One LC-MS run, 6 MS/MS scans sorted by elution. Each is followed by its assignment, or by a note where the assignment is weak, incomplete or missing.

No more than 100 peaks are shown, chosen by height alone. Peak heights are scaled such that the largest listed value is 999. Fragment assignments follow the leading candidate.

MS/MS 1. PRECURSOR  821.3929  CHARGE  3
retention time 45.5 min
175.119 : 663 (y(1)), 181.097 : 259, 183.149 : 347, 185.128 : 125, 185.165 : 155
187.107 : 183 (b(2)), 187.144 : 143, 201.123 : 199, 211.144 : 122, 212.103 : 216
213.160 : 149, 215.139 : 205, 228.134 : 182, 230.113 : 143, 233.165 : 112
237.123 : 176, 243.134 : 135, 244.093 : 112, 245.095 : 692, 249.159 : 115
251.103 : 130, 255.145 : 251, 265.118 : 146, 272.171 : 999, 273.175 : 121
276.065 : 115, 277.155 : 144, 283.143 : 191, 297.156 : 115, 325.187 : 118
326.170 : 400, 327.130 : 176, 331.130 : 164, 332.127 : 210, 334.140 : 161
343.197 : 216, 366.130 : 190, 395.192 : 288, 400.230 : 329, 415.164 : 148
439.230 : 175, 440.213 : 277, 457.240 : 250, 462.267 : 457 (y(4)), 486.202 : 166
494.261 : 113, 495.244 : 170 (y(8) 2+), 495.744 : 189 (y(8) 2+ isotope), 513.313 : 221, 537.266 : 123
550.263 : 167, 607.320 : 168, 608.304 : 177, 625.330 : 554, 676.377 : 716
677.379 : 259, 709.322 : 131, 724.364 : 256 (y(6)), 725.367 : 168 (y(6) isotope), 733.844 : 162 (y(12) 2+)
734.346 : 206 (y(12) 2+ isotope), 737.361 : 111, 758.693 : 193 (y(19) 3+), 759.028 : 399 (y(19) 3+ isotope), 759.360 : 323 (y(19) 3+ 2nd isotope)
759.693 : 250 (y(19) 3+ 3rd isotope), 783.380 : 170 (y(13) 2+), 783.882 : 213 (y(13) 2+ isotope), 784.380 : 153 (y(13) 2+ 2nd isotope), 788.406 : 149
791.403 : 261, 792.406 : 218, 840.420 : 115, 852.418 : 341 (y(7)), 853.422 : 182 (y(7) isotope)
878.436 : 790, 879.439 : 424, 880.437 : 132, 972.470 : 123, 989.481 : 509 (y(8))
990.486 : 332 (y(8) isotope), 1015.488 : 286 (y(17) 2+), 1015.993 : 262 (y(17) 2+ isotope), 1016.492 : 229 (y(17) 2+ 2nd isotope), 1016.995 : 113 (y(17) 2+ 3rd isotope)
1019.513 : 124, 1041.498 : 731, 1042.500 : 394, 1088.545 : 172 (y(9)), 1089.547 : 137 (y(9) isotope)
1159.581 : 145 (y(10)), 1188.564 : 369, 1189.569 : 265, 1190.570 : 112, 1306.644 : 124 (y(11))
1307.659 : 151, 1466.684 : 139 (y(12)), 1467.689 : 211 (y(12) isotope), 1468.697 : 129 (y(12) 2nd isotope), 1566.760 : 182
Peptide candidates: {"SVPM(ox)STYLVC(cam)FAVHQFDSVTR isolated at M+2": "98%"}
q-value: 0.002

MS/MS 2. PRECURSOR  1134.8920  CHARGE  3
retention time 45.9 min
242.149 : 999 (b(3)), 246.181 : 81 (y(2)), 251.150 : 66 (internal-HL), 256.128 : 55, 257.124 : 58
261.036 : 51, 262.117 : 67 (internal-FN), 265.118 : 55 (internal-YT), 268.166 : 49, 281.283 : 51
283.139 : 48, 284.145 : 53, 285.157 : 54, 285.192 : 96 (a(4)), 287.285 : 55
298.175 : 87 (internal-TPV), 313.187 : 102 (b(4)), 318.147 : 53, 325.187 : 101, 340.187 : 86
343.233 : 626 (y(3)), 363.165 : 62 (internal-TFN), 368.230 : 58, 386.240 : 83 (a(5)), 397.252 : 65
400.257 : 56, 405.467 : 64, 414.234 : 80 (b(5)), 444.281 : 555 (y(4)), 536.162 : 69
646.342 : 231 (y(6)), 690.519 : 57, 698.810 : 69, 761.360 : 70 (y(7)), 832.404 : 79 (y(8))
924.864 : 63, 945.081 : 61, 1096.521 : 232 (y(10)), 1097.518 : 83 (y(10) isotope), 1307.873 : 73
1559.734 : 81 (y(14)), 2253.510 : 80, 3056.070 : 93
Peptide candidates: {"GIAATTFNLLDNPTHLYTQSFYTADSDTPVK isolated at M+1": "80%", "GIAATTFN(deam)LLDNPTHLYTQSFYTADSDTPVK": "5%"}

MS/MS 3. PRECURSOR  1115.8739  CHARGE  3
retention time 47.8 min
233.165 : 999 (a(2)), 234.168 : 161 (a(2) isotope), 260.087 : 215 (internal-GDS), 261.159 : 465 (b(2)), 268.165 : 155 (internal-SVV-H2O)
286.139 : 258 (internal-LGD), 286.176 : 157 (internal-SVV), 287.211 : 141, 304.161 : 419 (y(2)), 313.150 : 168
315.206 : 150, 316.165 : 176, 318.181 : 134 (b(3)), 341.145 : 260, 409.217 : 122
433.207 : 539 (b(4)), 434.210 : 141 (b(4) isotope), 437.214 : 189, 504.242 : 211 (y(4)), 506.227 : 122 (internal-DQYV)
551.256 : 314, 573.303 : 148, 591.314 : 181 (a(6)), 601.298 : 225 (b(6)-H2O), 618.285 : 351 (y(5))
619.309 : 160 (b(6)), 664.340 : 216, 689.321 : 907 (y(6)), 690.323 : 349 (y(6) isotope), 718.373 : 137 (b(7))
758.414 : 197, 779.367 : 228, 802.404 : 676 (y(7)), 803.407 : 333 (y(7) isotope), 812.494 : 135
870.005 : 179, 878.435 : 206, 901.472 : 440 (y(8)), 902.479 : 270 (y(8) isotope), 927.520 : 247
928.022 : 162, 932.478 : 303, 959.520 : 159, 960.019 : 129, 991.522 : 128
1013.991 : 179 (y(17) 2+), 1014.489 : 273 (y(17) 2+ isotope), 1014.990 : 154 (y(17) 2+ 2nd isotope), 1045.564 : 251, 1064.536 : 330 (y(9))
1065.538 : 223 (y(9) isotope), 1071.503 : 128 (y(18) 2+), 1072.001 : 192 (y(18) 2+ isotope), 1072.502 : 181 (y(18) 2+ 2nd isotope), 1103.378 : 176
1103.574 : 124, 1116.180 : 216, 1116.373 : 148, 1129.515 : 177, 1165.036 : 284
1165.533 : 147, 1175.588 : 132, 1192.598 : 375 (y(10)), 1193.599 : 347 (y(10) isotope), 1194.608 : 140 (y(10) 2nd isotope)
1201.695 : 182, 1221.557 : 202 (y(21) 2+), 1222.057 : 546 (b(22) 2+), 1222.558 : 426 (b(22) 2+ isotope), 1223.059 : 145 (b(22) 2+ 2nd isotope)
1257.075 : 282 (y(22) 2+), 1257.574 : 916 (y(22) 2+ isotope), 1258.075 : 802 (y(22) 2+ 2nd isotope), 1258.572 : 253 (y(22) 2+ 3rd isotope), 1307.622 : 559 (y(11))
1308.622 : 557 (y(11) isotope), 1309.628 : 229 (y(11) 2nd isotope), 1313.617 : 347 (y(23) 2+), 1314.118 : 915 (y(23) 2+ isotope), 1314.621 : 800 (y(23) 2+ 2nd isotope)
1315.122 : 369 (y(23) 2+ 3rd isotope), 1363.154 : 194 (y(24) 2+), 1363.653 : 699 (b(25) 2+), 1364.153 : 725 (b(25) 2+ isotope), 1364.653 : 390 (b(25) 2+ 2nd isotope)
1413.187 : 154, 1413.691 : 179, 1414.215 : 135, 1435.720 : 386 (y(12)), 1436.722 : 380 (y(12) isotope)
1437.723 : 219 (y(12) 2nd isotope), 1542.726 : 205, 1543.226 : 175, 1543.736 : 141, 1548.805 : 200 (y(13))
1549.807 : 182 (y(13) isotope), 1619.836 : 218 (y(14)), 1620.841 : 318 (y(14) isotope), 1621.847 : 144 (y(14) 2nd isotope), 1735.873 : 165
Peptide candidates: {"FLGDSVVLANADDYEDALKDQYVIANAEER isolated at M+2": "75%", "FLGDSVVLAN(deam)ADDYEDALKDQYVIANAEER isolated at M+1": "25%"}

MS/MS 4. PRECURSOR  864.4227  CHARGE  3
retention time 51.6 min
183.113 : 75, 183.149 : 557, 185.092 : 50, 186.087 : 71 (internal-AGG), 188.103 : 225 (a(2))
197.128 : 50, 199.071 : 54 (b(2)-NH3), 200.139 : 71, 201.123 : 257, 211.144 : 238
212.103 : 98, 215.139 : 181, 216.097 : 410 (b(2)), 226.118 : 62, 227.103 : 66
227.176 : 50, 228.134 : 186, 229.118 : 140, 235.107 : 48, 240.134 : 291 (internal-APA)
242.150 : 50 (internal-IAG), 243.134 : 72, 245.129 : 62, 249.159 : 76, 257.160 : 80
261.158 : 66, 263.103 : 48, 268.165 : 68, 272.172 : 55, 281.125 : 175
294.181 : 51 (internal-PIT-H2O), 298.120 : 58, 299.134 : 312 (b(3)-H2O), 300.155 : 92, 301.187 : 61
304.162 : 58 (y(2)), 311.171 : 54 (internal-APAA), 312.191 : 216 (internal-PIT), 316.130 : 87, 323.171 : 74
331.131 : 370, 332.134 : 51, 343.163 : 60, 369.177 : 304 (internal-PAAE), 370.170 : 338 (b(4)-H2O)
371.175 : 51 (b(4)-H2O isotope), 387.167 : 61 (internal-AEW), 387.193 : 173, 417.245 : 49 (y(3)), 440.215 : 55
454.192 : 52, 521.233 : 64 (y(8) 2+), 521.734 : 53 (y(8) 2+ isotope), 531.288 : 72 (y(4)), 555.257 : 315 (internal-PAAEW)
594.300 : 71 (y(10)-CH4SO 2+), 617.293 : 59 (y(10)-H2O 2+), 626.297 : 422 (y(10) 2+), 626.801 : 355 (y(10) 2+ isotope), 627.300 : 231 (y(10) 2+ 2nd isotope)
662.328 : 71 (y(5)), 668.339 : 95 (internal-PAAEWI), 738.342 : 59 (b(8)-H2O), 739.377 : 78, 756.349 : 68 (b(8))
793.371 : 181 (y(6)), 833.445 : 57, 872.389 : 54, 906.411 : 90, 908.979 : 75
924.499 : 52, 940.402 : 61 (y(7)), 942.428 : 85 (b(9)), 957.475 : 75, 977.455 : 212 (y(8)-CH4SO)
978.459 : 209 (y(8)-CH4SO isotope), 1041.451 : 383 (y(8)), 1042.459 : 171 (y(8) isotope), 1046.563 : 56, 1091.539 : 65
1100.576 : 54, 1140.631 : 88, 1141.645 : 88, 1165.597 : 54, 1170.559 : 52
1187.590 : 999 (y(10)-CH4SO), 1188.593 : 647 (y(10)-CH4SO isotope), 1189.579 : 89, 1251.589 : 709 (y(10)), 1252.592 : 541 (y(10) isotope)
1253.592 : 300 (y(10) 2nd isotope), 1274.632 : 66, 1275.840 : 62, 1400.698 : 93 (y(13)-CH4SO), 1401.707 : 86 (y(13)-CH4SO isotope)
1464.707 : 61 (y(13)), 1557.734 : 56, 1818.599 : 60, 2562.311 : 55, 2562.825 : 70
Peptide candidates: {"NTTAPAAEWIAGGVPITM(ox)MMNIER isolated at M+1": "98%"}
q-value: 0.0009

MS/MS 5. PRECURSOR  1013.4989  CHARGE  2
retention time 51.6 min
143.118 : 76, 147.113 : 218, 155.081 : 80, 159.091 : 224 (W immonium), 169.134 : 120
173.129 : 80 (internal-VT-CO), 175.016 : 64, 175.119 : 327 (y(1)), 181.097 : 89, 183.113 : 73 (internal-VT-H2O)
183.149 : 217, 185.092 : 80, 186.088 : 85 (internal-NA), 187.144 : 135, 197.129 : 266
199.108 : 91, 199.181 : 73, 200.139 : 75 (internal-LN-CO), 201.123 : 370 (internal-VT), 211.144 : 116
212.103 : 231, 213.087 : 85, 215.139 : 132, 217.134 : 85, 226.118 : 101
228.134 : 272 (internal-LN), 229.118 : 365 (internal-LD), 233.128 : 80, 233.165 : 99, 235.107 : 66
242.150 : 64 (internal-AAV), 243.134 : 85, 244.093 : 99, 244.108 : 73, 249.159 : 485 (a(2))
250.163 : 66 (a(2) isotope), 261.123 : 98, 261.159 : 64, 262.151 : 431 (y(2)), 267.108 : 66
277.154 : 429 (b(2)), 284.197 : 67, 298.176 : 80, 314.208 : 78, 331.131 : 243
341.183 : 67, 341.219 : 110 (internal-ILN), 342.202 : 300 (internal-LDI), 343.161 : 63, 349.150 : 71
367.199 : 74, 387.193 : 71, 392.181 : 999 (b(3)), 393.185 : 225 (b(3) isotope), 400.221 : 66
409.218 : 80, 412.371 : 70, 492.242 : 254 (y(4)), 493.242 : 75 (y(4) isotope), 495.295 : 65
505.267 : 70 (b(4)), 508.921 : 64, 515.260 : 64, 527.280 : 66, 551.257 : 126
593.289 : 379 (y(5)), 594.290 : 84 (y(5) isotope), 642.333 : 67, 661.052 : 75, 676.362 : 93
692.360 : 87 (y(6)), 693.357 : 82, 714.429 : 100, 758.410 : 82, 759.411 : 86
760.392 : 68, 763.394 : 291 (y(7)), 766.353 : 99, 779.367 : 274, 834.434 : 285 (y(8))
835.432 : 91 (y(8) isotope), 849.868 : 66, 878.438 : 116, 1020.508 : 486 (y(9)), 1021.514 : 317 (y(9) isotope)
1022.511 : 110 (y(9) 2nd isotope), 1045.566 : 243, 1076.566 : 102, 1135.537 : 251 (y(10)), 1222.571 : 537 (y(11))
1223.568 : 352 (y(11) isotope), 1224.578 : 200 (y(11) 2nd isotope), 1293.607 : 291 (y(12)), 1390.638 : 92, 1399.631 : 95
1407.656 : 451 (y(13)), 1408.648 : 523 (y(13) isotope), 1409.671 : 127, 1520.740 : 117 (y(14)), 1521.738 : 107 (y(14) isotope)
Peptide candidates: {"YLDILNASDWAAVTTESR isolated at M+1": "50%", "YLDLLNASDWAAVTTESR isolated at M+1": "50%"}

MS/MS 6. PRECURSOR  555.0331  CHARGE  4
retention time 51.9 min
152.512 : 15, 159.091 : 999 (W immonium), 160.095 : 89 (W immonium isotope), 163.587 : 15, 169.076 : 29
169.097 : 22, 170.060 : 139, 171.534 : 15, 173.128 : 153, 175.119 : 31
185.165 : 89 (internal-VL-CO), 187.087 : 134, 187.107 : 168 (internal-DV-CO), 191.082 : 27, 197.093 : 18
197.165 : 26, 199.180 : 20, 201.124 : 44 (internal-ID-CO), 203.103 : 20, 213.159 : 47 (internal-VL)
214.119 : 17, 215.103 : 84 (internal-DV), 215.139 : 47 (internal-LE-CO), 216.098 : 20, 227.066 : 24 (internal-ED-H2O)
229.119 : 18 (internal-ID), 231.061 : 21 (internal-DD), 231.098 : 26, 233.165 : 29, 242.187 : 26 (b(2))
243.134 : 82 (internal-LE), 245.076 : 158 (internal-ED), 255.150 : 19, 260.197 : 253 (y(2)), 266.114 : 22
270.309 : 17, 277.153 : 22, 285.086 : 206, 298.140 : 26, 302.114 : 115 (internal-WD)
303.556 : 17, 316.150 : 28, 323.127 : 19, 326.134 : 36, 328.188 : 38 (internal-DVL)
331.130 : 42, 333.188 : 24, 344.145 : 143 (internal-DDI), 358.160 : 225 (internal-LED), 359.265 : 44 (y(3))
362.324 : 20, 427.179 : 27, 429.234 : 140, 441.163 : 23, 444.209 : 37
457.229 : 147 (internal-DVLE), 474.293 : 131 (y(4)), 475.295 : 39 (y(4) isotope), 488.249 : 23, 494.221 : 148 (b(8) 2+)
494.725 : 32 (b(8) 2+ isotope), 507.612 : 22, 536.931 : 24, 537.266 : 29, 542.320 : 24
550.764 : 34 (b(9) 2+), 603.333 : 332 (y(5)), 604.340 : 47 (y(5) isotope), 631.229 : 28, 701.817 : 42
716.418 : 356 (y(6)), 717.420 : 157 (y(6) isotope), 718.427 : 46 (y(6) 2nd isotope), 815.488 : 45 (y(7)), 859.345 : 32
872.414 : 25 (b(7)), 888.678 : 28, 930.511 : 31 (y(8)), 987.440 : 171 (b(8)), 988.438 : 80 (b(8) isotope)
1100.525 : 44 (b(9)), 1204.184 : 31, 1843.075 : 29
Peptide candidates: {"KIDREDDDIWDVLEDVIK isolated at M+1": "99%"}
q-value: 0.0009

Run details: Proteins were cut into peptides with trypsin. Instrument = Q Exactive; fragmentation = HCD.